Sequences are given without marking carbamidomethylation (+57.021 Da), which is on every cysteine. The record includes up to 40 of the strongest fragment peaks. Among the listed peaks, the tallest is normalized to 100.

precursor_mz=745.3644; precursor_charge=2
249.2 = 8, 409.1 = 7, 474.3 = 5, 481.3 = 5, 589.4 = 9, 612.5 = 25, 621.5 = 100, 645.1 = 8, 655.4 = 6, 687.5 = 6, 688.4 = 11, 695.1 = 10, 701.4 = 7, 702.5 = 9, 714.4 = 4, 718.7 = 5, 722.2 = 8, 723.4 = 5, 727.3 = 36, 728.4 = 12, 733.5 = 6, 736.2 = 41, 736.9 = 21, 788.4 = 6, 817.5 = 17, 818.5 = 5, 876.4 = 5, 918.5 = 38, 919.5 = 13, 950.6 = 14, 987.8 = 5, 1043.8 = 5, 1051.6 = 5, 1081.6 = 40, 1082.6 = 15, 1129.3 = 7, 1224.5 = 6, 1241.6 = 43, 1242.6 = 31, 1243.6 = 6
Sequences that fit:
  TFCYTDLDLITK, very strong, 99%
Calculated monoisotopic mass: 1488.7170 Da
Precursor error: -1.9 ppm
Intensity explained: 65%
Residues whose order the peaks leave open: L9-K12
Identified fragments:
mz,ion
249.2,b2
409.1,b3
474.3,y4
589.4,y5
612.5,y10-H2O²⁺
621.5,y10²⁺
655.4,b5-H2O
695.1,y11²⁺
702.5,y6
736.2,p-H2O²⁺
788.4,b6
817.5,y7
818.5,y7 isotope
918.5,y8
919.5,y8 isotope
1081.6,y9
1082.6,y9 isotope
1241.6,y10

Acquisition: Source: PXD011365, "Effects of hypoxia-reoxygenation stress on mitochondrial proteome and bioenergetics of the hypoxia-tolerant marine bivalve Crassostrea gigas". Taxon: Magallana gigas. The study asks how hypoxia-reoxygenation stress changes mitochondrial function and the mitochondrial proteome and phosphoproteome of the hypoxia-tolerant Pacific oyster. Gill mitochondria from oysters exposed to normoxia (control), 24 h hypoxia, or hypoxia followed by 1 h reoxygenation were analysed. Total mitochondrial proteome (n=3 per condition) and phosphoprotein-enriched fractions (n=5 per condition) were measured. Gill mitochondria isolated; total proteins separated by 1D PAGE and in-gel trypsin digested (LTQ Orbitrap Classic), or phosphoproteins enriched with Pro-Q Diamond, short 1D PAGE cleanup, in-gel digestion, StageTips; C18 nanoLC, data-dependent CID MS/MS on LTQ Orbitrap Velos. Sample details: material: gill mitochondria; extract: phosphoprotein-enriched mitochondrial proteins. The protein sample was treated with trypsin for digestion. Fragments were measured at unit resolution, so match them within 0.5 m/z.